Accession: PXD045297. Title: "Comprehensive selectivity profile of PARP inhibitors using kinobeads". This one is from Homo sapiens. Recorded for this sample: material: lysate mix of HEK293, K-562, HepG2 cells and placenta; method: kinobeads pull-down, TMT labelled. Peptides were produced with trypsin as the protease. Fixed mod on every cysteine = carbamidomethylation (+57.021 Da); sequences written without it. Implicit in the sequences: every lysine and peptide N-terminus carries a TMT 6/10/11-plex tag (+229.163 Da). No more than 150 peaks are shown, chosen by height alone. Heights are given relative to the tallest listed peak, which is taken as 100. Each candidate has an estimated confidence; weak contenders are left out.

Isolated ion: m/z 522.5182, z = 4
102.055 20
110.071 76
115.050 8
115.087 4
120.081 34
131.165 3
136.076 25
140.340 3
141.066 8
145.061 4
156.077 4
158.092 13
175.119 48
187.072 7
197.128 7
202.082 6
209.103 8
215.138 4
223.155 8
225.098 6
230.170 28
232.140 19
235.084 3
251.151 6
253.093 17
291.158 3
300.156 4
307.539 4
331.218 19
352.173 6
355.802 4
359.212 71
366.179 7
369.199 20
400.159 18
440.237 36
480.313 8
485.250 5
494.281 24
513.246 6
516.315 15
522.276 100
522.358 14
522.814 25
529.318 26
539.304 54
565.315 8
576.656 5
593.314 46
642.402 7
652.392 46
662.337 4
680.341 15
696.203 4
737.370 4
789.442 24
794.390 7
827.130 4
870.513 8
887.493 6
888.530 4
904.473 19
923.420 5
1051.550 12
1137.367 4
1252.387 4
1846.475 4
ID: EYASGGEIFDHLVAHGR (0.99)
PTMs: only the fixed ones; Formula: C90[13C]4H140N25[15N]O28; Theoretical neutral mass: 2086.0435 Da; Precursor mass error: +0.1 ppm; Intensity explained: 73%; Taxon: Homo sapiens; Termini: one end was not made by the enzyme
Annotation: 175.12 y1, 232.14 y2, 369.20 y3, 440.24 y4, 539.30 y5, 652.39 y6, 789.44 y7, 904.47 y8, 1051.55 y9, 359.21 b1, 593.31 b3, 680.34 b4, 737.37 b5, 794.39 b6, 923.42 b7, 158.09 y1-NH3, 352.17 y3-NH3, 662.34 b4-H2O, 331.22 a1, 494.28 a2, 565.32 a3, 115.05 internal GG, 145.06 internal SG, 187.07 internal GE, 202.08 internal SGG, 209.10 internal AH, 223.16 internal HL-CO, 225.10 internal DH-CO, 251.15 internal HL, 253.09 internal DH, 300.16 internal GEI, 366.18 internal DHL, 400.16 internal FDH, 513.25 internal IFDH, 102.06 imm E, 110.07 imm H, 120.08 imm F, 136.08 imm Y, 230.17 tag ion